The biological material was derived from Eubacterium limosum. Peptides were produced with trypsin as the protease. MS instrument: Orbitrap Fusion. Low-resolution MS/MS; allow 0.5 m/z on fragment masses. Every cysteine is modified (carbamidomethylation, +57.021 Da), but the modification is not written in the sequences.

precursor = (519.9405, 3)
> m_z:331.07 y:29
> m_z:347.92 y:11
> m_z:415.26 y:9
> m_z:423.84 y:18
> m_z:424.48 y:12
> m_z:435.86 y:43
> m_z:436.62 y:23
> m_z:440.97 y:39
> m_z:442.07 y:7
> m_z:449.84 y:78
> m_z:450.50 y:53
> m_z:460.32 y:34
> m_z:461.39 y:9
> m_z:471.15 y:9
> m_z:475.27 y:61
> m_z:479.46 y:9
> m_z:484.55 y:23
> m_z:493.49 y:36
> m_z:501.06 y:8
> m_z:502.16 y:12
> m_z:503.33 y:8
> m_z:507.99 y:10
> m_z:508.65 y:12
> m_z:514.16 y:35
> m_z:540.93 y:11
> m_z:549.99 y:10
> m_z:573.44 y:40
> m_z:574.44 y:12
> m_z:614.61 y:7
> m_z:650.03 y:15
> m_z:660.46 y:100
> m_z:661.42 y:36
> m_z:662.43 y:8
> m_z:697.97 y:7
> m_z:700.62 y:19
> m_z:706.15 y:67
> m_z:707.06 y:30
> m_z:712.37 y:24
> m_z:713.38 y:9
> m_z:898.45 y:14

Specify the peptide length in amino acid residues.
Number of residues: 14.

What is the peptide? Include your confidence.
GTVHYPGWSLEAIK (prob. 99%)

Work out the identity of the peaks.
y4 460.32 | y5 +L 573.44 | y6 +S 660.46 | y7(2+) +W 423.84 | y12(2+) 700.62 | b7 712.37 | b8 +W 898.45 | b8(2+) 449.84 | b9(2+) +S 493.49 | b10(2+) +L 549.99 | b11(2+) +E 614.61 | b12(2+) +A 650.03 | b13(2+) +I 706.15 | b7-H2O(2+) 347.92 | b8-H2O(2+) 440.97 | b10-H2O(2+) 540.93 | y9(2+) or y13(3+) 501.06 | p-H2O(3+) 514.16 | y4 M+1 461.39 | y5 M+1 574.44 | y6 M+1 661.42 | b7 M+1 713.38

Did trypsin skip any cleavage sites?
No site was missed.